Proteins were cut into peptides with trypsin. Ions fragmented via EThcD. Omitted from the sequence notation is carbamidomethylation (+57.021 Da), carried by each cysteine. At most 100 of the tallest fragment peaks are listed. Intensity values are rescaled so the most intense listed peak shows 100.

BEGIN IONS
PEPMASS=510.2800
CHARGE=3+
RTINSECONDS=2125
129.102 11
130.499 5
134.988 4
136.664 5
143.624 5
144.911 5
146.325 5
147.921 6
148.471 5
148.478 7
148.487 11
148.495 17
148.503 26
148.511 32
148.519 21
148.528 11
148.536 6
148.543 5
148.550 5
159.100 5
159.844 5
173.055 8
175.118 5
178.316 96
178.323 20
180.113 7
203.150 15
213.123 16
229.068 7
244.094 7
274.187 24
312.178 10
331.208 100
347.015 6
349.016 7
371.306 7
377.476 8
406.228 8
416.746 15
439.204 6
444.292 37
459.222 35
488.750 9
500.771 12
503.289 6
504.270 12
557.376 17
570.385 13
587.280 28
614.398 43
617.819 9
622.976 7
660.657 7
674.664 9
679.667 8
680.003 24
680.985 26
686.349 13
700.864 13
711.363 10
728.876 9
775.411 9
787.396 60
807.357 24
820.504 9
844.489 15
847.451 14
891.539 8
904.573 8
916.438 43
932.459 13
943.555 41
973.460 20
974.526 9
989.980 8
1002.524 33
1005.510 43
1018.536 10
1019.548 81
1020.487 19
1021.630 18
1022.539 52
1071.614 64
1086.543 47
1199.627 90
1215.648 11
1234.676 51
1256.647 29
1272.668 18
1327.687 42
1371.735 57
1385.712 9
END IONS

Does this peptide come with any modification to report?
None.

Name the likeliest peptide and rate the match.
KGAGLLGETVQYHR (prob. 99%)

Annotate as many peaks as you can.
{"y1": 175.12, "y2": 312.18, "y7": 932.46, "y10": 1215.65, "y11": 1272.67, "y13++": 700.86, "z1": 159.10, "z3": 459.22, "z4": 587.28, "z5": 686.35, "z6": 787.40, "z7": 916.44, "z8": 973.46, "z9": 1086.54, "z10": 1199.63, "z11": 1256.65, "z12": 1327.69, "c2": 203.15, "c3": 274.19, "c4": 331.21, "c5": 444.29, "c6": 557.38, "c7": 614.40, "c9": 844.49, "c10": 943.56, "c11": 1071.61, "c12": 1234.68, "c13": 1371.74, "z13+H": 1385.71, "precursor-H2O+++": 504.27}

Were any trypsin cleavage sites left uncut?
1 (after K1).

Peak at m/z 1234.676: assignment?
That peak, m/z 1234.676, is c12: the first 12 residues (KGAGLLGETVQY), charge 1+.

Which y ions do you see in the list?
y1, y2, y7, y10, y11 and y13.

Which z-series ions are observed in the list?
z1, z3, z4, z5, z6, z7, z8, z9, z10, z11 and z12.